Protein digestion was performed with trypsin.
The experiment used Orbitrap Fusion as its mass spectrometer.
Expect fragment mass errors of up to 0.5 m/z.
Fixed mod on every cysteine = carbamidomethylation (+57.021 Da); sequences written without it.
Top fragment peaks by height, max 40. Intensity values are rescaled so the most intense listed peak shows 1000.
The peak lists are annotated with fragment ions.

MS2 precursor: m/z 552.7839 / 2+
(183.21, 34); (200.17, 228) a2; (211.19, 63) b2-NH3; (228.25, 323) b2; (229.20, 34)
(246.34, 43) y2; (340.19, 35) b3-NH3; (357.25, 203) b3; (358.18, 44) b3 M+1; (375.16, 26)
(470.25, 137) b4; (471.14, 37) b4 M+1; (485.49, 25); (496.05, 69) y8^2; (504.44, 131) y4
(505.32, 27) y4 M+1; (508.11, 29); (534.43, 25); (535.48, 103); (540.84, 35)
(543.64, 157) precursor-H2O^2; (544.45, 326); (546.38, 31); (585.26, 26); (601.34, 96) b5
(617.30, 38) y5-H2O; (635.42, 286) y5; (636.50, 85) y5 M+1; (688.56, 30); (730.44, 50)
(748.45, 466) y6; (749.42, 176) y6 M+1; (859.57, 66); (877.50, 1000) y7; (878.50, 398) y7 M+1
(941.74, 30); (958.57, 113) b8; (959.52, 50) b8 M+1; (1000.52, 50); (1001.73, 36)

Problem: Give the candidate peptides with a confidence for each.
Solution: NLELMEEVK, 0.99